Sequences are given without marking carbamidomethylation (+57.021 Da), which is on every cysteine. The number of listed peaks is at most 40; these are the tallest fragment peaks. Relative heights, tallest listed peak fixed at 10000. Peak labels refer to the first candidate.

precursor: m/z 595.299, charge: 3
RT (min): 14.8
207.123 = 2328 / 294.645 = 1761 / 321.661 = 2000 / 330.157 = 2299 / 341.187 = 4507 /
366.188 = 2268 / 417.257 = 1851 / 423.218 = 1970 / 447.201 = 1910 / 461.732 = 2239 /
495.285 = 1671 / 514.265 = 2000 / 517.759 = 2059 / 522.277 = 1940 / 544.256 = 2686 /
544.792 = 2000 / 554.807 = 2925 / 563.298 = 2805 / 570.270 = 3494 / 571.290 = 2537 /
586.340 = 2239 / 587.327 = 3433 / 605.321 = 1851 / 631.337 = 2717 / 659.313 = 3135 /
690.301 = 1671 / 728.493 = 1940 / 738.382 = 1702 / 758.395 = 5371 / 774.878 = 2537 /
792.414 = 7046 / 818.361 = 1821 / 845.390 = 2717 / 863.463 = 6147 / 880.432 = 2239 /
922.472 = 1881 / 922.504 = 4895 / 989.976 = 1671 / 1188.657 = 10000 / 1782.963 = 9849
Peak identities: {"792.414": "y7", "863.463": "y8", "758.395": "b8", "570.270": "b6-H2O", "659.313": "b7", "563.298": "y10++", "330.157": "b7++", "423.218": "y8-H2O++", "294.645": "b6++"}
Candidate: RSGDATAVYASTEKAEK
Confidence: 90%
PTMs: none; Calculated mass: 1782.8748 Da; Matched intensity: 28%; Cleavages seen: 5 of 16; Observed mass: 1782.875 Da; Order taken from the database: R1-T6, S11-K17

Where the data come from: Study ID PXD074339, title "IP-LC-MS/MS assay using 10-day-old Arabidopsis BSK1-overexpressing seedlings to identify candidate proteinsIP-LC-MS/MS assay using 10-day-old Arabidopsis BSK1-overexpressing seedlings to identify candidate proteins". Origin (species): Arabidopsis thaliana. Digested with trypsin. Spectra were recorded on timsTOF Pro using CID fragmentation.